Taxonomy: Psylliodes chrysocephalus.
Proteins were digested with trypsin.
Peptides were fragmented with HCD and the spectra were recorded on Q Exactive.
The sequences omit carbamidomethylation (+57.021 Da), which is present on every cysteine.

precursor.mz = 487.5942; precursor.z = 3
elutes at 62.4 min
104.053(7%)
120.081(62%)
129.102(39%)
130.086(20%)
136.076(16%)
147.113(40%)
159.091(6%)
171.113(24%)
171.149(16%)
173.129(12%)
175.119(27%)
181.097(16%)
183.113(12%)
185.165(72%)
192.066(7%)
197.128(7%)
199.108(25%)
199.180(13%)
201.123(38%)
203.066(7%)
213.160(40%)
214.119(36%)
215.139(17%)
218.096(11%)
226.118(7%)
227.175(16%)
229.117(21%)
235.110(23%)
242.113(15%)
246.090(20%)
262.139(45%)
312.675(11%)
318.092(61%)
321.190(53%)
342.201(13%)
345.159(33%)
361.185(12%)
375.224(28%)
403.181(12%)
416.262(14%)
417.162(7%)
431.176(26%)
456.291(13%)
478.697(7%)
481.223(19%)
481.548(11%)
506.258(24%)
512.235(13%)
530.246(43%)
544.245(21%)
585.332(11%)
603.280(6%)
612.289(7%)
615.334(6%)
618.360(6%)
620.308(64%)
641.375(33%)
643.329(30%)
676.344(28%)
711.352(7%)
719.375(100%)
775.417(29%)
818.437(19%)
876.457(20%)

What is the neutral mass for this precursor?
1459.761 Da, obtained as 3 × (m/z − 1.00728).

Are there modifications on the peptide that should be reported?
No modifications to list.

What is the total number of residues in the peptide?
It has 13 residues.

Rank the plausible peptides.
LVSDDLVVNMIDK
Estimated confidence: almost certain
Also possible: nothing close

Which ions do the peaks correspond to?
y1 = 147.113 | y2 = 262.139 | y3 = 375.224 | y5 = 620.308 | y6 = 719.375 | y7 = 818.437 | b2 = 213.160 | b5 = 530.246 | b6 = 643.329 | y1-H2O = 129.102 | y1-NH3 = 130.086 | y5-NH3 = 603.280 | b5-H2O = 512.235 | a2 = 185.165 | a6 = 615.334 | int. SDD = 318.092 | int. VNM = 345.159 | int. VSDD = 417.162 | int. SDDL = 431.176 | immonium M = 104.053

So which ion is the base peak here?
m/z 719.375 = y6; the last 6 residues (VNMIDK), charge 1+.

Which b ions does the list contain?
b2, b5 and b6.

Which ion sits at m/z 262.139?
The peak at m/z 262.139 comes from y2, that is, the last 2 residues (DK), charge 1+.

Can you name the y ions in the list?
y1, y2, y3, y5, y6 and y7.